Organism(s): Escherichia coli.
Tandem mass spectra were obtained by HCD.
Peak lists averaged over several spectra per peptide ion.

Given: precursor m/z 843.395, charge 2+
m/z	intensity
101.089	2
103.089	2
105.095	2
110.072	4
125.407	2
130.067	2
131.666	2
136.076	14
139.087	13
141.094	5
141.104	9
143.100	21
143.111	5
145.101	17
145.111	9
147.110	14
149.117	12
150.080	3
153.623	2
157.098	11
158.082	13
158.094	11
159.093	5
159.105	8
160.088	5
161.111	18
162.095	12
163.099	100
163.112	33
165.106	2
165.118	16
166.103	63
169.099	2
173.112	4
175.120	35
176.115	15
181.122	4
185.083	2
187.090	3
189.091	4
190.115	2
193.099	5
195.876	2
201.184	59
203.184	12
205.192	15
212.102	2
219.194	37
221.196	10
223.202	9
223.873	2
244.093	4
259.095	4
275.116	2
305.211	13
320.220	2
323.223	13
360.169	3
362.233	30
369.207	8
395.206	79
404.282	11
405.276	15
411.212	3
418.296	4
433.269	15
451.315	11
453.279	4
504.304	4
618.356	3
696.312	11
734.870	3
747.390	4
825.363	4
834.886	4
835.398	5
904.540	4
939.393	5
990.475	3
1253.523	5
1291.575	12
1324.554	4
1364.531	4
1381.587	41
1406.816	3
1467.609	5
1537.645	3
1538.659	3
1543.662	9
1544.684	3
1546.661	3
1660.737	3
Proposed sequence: [iTRAQ8plex]-GAANENEWDGYR (99%)
Modifications: an iTRAQ 8-plex tag on the N-terminus | Explained intensity: 27% | Cleavages seen: 9 of 11 | Organism: Escherichia coli | Stretches of unproven order: W8-D9, G10-Y11
Peak identities: y_3 = 395.21; y_1 = 175.12; b_1 = 362.23; b_2 = 433.27; a_2 = 405.28; immonium Y = 136.08; tag ion = 305.21; b_9 = 1291.58; y_5 = 696.31; y_1-NH3 = 158.09; immonium W = 159.09; y_7 = 939.39; parent-NH3^2 iso1 = 835.40; y_10 = 1253.52; y_11 = 1324.55; b_5 = 747.39; parent-NH3^2 = 834.89; y_6 = 825.36; b_3 = 504.30; b_4 = 618.36; b_7 = 990.48